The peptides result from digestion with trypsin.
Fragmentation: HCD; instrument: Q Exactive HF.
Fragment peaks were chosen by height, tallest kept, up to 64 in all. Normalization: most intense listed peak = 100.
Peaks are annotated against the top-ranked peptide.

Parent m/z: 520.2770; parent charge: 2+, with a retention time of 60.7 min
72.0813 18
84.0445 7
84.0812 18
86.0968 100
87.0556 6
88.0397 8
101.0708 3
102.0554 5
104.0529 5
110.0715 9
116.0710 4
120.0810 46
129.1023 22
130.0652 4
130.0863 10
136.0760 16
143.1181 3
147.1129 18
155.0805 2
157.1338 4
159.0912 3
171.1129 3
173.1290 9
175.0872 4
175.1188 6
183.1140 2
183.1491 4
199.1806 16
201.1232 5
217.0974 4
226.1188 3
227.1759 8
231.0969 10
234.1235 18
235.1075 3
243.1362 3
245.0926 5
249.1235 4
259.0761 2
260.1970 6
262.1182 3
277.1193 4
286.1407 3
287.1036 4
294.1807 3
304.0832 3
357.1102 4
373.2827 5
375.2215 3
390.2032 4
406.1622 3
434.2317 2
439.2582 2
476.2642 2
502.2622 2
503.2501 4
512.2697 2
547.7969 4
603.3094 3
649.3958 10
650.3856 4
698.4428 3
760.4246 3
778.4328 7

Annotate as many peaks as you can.
84.0445 -> imm. E-H2O, 84.0812 -> imm. K-NH3, 86.0968 -> imm. L/I, 87.0556 -> a1, 102.0554 -> imm. E, 120.0810 -> imm. F, 129.1023 -> y1-H2O, 130.0863 -> y1-NH3, 147.1129 -> y1, 199.1806 -> LI-CO internal, 227.1759 -> LI internal, 234.1235 -> a2, 243.1362 -> EL internal, 245.0926 -> b2-NH3, 249.1235 -> FE-CO internal, 260.1970 -> y2, 262.1182 -> b2, 277.1193 -> FE internal, 373.2827 -> y3, 390.2032 -> FEL internal, 406.1622 -> EFE internal, 649.3958 -> y5, 760.4246 -> y6-H2O, 778.4328 -> y6

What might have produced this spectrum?
NFEFELIK
P(correct): 0.95

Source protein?
Protein translocase subunit SecA (secA, A0A223V1G2, Maribacter cobaltidurans), residues 850 to 857.